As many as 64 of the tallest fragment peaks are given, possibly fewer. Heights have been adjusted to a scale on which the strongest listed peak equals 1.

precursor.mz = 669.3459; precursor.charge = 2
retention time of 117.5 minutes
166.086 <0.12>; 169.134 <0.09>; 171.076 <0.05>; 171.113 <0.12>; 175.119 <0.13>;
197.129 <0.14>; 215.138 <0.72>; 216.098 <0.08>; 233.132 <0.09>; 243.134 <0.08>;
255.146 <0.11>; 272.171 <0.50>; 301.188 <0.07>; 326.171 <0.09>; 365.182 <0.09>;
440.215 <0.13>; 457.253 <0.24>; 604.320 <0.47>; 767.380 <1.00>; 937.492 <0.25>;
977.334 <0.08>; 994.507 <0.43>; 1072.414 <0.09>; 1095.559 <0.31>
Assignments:
* 175.119 = y1
* 272.171 = y2
* 457.253 = y4
* 604.320 = y5
* 767.380 = y6
* 937.492 = y8
* 994.507 = y9
* 1095.559 = y10
* 243.134 = b2
* 255.146 = y2-NH3
* 326.171 = b3-H2O
* 440.215 = b5-H2O
* 215.138 = a2
* 171.113 = GI internal
* 216.098 = TGG internal
Rank 1: ELTGGIYFGQPR
Reliability: 99%
Other candidates: none in contention
Modified residues: none | Formula: C61H92N16O18 | Theoretical neutral mass: 1336.6776 Da | Precursor error: -0.2 ppm | Share of listed intensity explained: 85% | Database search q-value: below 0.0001 | Source protein: 3-isopropylmalate dehydrogenase (leuB, Q51375) | Precursor neutral mass: 1336.677 Da

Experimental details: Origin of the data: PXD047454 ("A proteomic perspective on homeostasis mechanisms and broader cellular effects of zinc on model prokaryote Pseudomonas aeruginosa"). Sample from Pseudomonas aeruginosa PAO1. Conditions of this sample: material: cells; medium: M9 minimal medium; time: 16 h (mid-log phase). The proteins underwent trypsin digestion. Instrument of acquisition: Q Exactive.